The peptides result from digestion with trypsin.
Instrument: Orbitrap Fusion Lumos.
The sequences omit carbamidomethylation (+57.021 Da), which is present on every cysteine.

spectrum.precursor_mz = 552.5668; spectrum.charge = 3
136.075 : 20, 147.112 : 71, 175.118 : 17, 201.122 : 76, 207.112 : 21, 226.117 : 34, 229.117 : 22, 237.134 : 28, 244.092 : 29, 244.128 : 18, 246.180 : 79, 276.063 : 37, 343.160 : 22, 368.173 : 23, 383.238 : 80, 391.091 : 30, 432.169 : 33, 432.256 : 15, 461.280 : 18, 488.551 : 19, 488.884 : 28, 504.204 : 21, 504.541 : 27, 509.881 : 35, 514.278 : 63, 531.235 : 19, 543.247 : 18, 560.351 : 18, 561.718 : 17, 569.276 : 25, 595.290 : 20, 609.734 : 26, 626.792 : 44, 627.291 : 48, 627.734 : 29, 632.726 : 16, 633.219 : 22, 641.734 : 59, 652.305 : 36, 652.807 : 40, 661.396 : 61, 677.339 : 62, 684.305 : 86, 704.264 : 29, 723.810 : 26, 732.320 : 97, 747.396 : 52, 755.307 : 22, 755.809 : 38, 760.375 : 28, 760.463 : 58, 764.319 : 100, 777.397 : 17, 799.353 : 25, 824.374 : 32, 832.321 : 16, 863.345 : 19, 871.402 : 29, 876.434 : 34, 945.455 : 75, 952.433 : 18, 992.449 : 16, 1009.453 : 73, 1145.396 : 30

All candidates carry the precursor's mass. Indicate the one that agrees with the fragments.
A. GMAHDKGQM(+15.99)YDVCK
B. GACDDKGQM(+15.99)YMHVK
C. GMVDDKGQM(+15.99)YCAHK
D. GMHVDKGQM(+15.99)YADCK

B. b and y ions matched to peaks: 3 for A, 14 for B, 2 for C and 2 for D.

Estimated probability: 99%
Peaks accounted for: 136.08 -> imm. Y; 147.11 -> y1; 246.18 -> y2; 368.17 -> int(MHV); 383.24 -> y3; 391.09 -> int(CDD); 432.17 -> int(YMH); 509.88 -> y12+++; 514.28 -> y4; 531.24 -> parent-CH4SO+++; 569.28 -> y9++; 626.79 -> y10++; 627.29 -> y10++ iso1; 652.31 -> y11-CH4SO++; 652.81 -> y11-CH4SO++ iso1; 677.34 -> y5; 684.31 -> y11++; 704.26 -> b7; 732.32 -> y12-CH4SO++; 755.81 -> y12-NH3++; 760.38 -> y6-CH4SO; 764.32 -> y12++; 824.37 -> y6; 832.32 -> b8; 945.46 -> y8-CH4SO; 952.43 -> y7; 1009.45 -> y8